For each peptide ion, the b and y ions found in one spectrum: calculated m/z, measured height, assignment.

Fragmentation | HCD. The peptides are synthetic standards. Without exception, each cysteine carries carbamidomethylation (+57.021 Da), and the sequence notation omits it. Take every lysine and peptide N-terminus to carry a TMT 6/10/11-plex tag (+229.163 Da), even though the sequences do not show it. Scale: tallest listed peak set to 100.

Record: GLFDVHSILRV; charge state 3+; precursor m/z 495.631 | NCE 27
[274.187, 2] y2
[362.727, 56] y6^2
[387.271, 4] y3
[400.276, 3] b2
[412.261, 93] y7^2
[449.753, 28] b6^2
[493.269, 13] b7^2
[500.355, 12] y4
[547.344, 3] b3
[549.811, 2] b8^2
[587.388, 68] y5
[606.353, 3] b9^2
[662.371, 100] b4
[724.446, 14] y6
[761.440, 36] b5

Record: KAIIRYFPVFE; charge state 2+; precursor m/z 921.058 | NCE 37
[148.060, 15] y1
[295.129, 100] y2
[491.250, 52] y4
[520.871, 87] b5^2
[587.428, 77] b1
[602.403, 42] b6^2
[638.318, 8] y5
[658.465, 37] b2
[675.937, 65] b7^2
[724.463, 68] b8^2
[771.549, 42] b3
[773.997, 73] b9^2
[847.532, 35] b10^2
[884.633, 28] b4
[957.483, 13] y7
[1254.688, 38] y10
[1350.866, 15] b7

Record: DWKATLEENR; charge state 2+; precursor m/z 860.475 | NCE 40
[175.119, 76] y1
[289.162, 100] y2
[345.197, 82] b1
[418.204, 41] y3
[530.813, 25] b5^2
[531.276, 23] b2
[547.247, 9] y4
[587.355, 12] b6^2
[595.341, 7] y8^2
[651.877, 27] b7^2
[660.331, 15] y5
[688.380, 62] y9^2
[716.398, 20] b8^2
[761.379, 17] y6
[773.419, 17] b9^2
[832.416, 37] y7
[888.534, 30] b3
[959.571, 22] b4
[1060.619, 15] b5
[1189.674, 8] y8
[1302.746, 16] b7
[1375.753, 36] y9
[1431.788, 10] b8
[1545.831, 23] b9

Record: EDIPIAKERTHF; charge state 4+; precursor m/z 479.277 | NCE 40
[166.086, 5] y1
[303.145, 3] y2
[359.213, 11] b1
[404.193, 1] y3
[443.261, 2] y9^3
[474.240, 100] b2
[504.305, 1] b9^3
[523.801, 3] y6^2
[559.319, 28] y7^2
[587.324, 24] b3
[615.861, 15] y8^2
[664.388, 15] y9^2
[689.337, 1] y5

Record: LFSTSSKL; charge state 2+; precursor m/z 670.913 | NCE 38
[343.254, 100] b1
[489.360, 22] y2
[490.323, 40] b2
[576.392, 20] y3
[577.355, 19] b3
[605.366, 23] b7^2
[663.424, 36] y4
[678.402, 19] b4
[764.472, 22] y5
[765.434, 16] b5
[851.504, 43] y6
[998.572, 69] y7

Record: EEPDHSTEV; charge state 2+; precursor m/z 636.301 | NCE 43
[359.213, 15] b1
[419.201, 33] b5^2
[462.717, 10] b6^2
[488.255, 36] b2
[585.308, 3] b3
[700.335, 100] b4
[837.394, 3] b5

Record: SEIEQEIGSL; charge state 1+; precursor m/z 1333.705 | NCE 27
[317.202, 5] b1
[446.245, 17] b2
[559.329, 26] b3
[688.371, 40] b4
[816.430, 36] b5
[945.473, 89] b6
[1058.557, 100] b7
[1115.578, 33] b8
[1202.610, 38] b9

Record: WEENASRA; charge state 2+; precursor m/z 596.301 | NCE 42
[246.156, 10] y2
[333.188, 19] y3
[416.250, 49] b1
[518.268, 35] y5
[545.292, 63] b2
[551.778, 17] b7^2
[647.311, 48] y6
[674.335, 85] b3
[776.353, 34] y7
[788.378, 100] b4
[859.415, 38] b5
[946.447, 30] b6

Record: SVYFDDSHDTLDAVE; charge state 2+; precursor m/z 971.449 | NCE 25
[416.271, 1] b2
[579.334, 2] b3
[590.777, 2] b8^2
[648.291, 10] b9^2
[698.815, 22] b10^2
[726.402, 2] b4
[755.357, 16] b11^2
[812.870, 76] b12^2
[841.429, 4] b5
[848.389, 100] b13^2
[897.923, 56] b14^2
[899.411, 1] y8
[956.456, 6] b6
[986.443, 2] y9
[1043.488, 2] b7
[1101.469, 2] y10
[1180.547, 2] b8
[1295.574, 3] b9

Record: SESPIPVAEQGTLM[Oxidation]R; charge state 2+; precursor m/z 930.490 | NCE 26
[175.119, 14] y1
[317.202, 14] b1
[446.245, 71] b2
[533.277, 71] b3
[721.366, 14] y6
[743.414, 100] b5
[939.535, 14] b7
[1117.567, 43] y10
[1139.615, 14] b9
[1327.704, 14] y12

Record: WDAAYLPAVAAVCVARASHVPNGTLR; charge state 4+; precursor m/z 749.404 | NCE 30
[175.119, 6] y1
[329.188, 4] y6^2
[531.276, 3] b2
[560.315, 1] y5
[602.314, 5] b3
[626.676, 2] y18^3
[650.355, 2] y19^3
[657.368, 30] y6
[673.351, 34] b4
[682.706, 40] y20^3
[689.389, 4] y13^2
[720.400, 4] y21^3
[747.060, 4] b19^3
[756.436, 4] y7
[769.404, 14] y14^2
[780.082, 3] b20^3
[818.939, 17] y15^2
[836.414, 70] b5
[854.457, 31] y16^2
[860.455, 3] y25^3
[889.976, 44] y17^2
[939.510, 28] y18^2
[949.498, 63] b6
[975.029, 18] y19^2
[1023.555, 100] y20^2
[1051.564, 11] y10
[1117.588, 9] b8

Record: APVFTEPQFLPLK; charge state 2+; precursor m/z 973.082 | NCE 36
[301.207, 47] b1
[376.276, 29] y1
[398.260, 4] b2
[489.360, 3] y2
[497.328, 15] b3
[536.342, 3] y7^2
[586.413, 100] y3
[644.397, 16] b4
[699.497, 16] y4
[745.445, 13] b5
[846.565, 9] y5
[874.487, 35] b6
[1071.676, 31] y7
[1099.599, 5] b8
[1200.719, 3] y8
[1246.667, 7] b9
[1301.767, 3] y9
[1359.751, 7] b10
[1448.835, 3] y10

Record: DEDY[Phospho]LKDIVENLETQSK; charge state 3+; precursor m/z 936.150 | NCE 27
[345.197, 20] b1
[376.276, 28] y1
[463.308, 33] y2
[589.267, 20] b3
[591.366, 14] y3
[651.823, 21] b6^2
[692.414, 27] y4
[709.336, 100] b7^2
[765.878, 38] b8^2
[815.412, 41] b9^2
[821.457, 41] y5
[879.934, 54] b10^2
[993.497, 56] b12^2
[1048.584, 20] y7
[1058.019, 64] b13^2
[1109.592, 35] y14^2
[1172.572, 19] b15^2
[1177.626, 18] y8
[1276.695, 14] y9
[1389.779, 15] y10

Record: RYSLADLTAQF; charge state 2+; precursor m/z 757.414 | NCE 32
[166.086, 6] y1
[294.145, 13] y2
[365.182, 4] y3
[386.271, 3] b1
[410.748, 3] b5^2
[466.230, 1] y4
[468.261, 100] b6^2
[524.803, 23] b7^2
[549.335, 2] b2
[575.327, 51] b8^2
[579.314, 2] y5
[610.845, 45] b9^2
[636.367, 2] b3
[674.875, 63] b10^2
[820.488, 6] b5
[935.515, 42] b6
[1048.599, 14] b7
[1149.646, 16] b8
[1220.684, 28] b9
[1348.742, 3] b10